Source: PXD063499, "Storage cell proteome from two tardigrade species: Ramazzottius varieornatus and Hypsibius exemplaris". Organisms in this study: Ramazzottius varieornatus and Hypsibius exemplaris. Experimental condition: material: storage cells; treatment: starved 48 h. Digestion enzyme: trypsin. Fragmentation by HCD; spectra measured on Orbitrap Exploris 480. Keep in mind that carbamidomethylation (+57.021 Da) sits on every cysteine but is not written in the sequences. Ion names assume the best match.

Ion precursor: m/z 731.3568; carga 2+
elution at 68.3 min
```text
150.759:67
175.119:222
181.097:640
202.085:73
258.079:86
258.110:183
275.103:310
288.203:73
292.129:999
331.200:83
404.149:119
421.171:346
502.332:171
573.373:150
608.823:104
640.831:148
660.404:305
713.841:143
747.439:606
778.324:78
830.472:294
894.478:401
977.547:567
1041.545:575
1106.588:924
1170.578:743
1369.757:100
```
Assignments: y_1 175.119, QE internal 258.110, b_2-NH3 275.103, y_2 288.203, b_2 292.129, b_3-NH3 404.149, b_3 421.171, y_4 502.332, y_5 573.373, y_6 660.404, y_7 747.439, y_8-CH4SO 830.472, y_8 894.478, y_9-CH4SO 977.547, y_9 1041.545, y_10-CH4SO 1106.588, y_10 1170.578
Peptide call: YQEFM[Oxidation]SSATLIR, probability 99%
Formula: C64H100N16O21S
Calculated mass: 1460.6970 Da
Intensity explained: 82%
Cleavages seen: 9 of 11
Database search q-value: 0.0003
From protein: Succinate-semialdehyde dehydrogenase (RvY_05739-1, A0A1D1UWL1)
Protein positions: 59-70
Species: Ramazzottius varieornatus
Residues whose order the peaks leave open: Y1-Q2, T9-L10